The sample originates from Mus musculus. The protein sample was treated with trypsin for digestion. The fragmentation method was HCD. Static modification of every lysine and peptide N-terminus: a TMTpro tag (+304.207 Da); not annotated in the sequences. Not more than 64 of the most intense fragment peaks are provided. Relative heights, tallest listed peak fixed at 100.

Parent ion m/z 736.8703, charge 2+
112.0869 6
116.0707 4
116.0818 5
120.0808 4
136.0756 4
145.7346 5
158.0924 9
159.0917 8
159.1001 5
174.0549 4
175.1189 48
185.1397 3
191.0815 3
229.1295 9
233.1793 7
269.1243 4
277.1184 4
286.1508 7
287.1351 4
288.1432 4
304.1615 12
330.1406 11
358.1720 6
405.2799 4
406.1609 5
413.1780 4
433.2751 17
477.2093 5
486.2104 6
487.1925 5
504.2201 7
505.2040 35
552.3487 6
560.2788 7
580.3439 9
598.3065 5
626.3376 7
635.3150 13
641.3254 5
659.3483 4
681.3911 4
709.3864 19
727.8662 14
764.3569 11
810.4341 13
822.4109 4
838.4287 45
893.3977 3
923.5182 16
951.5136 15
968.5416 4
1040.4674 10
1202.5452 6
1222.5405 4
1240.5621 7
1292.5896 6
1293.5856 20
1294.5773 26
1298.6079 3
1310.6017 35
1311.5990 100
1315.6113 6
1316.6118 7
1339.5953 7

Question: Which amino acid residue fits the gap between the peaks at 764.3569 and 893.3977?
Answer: The match is glutamate (E): gap 129.0408, residue mass 129.0426.

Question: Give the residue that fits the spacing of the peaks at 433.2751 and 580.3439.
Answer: The peaks are 147.0688 apart, matching phenylalanine (F) with residue mass 147.0684.

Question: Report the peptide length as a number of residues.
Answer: Length: 8 residues.

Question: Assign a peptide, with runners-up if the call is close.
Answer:
1. QFEEIW[+31.9898]ER | high

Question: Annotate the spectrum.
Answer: imm. R-NH3 112.0869; imm. F 120.0808; y1-NH3 158.0924; imm. W 159.0917; y1 175.1189; FE internal 277.1184; y2-H2O 286.1508; y2-NH3 287.1351; y2 304.1615; a1 405.2799; FEE internal 406.1609; b1 433.2751; y3-H2O 504.2201; y3-NH3 505.2040; a2 552.3487; b2 580.3439; y4 635.3150; a3 681.3911; b3 709.3864; precursor-H2O++ 727.8662; y5 764.3569; a4 810.4341; b4 838.4287; y6 893.3977; a5 923.5182; b5 951.5136; y7 1040.4674; b7 1298.6079

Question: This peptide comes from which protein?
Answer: Unconventional myosin-VI (Myo6, Q64331), residues 1225 to 1232.

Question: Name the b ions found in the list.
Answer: b1, b2, b3, b4, b5 and b7.